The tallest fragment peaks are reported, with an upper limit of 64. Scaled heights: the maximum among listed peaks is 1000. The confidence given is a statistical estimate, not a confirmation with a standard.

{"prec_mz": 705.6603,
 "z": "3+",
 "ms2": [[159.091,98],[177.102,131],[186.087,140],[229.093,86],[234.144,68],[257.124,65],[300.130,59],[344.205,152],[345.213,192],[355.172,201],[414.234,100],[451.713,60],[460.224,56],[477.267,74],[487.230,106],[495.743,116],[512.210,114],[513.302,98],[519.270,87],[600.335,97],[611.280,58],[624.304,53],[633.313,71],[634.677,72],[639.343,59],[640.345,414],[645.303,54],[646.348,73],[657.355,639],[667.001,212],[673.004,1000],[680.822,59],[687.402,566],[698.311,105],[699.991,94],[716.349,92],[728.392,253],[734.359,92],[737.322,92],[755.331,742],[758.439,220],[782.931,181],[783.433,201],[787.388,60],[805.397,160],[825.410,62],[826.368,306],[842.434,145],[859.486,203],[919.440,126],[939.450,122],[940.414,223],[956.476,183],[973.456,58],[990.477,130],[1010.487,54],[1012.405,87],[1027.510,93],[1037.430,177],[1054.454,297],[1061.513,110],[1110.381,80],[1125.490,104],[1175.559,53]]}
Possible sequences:
1) GFKWNTANAANNAGSVS[Phospho]PTK [0.98]
Mods: phosphorylation on S17
Elemental formula: C88H136N27O32P
Precursor mass error: +0.4 ppm
Bond coverage: 14 of 19
Observed mass: 2113.959 Da
Order taken from the database: G1-W4, P18-K20
Fragment assignments: 159.09 -> imm(W), 177.10 -> a2, 186.09 -> AN internal, 229.09 -> NN internal, 257.12 -> ANA internal, 300.13 -> ANN internal, 345.21 -> y3, 414.23 -> y4-H3PO4, 451.71 -> b8-NH3 2+, 460.22 -> b8 2+, 487.23 -> b9-NH3 2+, 495.74 -> b9 2+, 512.21 -> y4, 513.30 -> y5-H3PO4, 519.27 -> b4, 600.34 -> y6-H3PO4, 611.28 -> y5, 633.31 -> b5, 645.30 -> b12 2+, 657.36 -> y7-H3PO4, 673.00 -> precursor-H3PO4 3+, 680.82 -> b13 2+, 698.31 -> y6, 716.35 -> b6-H2O, 728.39 -> y8-H3PO4, 734.36 -> b6, 737.32 -> y7-H2O, 755.33 -> y7, 787.39 -> b7-H2O, 805.40 -> b7, 826.37 -> y8, 842.43 -> y9-H3PO4, 919.44 -> b8, 940.41 -> y9, 956.48 -> y10-H3PO4, 973.46 -> b9-NH3, 990.48 -> b9, 1027.51 -> y11-H3PO4, 1037.43 -> y10-NH3, 1054.45 -> y10, 1061.51 -> b10, 1125.49 -> y11, 1175.56 -> b11

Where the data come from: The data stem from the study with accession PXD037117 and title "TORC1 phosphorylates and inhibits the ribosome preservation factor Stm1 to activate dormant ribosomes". The study's record names Saccharomyces cerevisiae and Homo sapiens. The sample: extract: phosphopeptides (Fe(III)-IMAC enrichment). The data come from Orbitrap Fusion Lumos.